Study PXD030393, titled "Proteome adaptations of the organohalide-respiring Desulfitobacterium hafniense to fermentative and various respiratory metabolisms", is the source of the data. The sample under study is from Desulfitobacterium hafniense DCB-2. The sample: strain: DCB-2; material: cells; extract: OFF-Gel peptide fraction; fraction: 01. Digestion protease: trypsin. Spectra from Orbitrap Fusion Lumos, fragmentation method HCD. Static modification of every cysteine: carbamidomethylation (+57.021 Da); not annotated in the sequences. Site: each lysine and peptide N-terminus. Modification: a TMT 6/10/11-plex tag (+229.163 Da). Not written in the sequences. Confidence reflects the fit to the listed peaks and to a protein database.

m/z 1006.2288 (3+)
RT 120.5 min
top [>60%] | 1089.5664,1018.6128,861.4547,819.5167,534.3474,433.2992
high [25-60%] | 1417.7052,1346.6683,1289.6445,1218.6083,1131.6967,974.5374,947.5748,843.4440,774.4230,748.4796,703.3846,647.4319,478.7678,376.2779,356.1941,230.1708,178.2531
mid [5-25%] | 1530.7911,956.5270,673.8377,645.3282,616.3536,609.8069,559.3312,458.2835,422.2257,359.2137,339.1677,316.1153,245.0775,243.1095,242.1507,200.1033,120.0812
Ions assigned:
mz,ion
376.28,y1
433.30,y2
534.35,y3
647.43,y4
748.48,y5
819.52,y6
947.57,y7
1018.61,y8
1131.70,y9
359.21,b1
458.28,b2
559.33,b3
616.35,b4
703.38,b5
774.42,b6
861.45,b7
974.54,b8
1089.57,b9
1218.61,b10
1289.64,b11
1346.67,b12
1417.71,b13
1530.79,b14
843.44,b7-H2O
956.53,b8-H2O
200.10,int AQ
242.15,int LQ
243.11,int QN
245.08,int DE
316.12,int DEA
356.19,int LQN
230.17,cleaved tag
Peptide: EVTGSASIDEAGALQNLLAQATITGK - very high
Mods: only the fixed ones
Formula: C124[13C]8H224N32[15N]2O45
Calculated monoisotopic mass: 3015.6494 Da
Precursor mass error: +5.0 ppm
Share of listed intensity explained: 87%
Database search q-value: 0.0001
Taxon: Desulfitobacterium hafniense
Neutral mass: 3015.665 Da
Stretches of unproven order: Q15-L17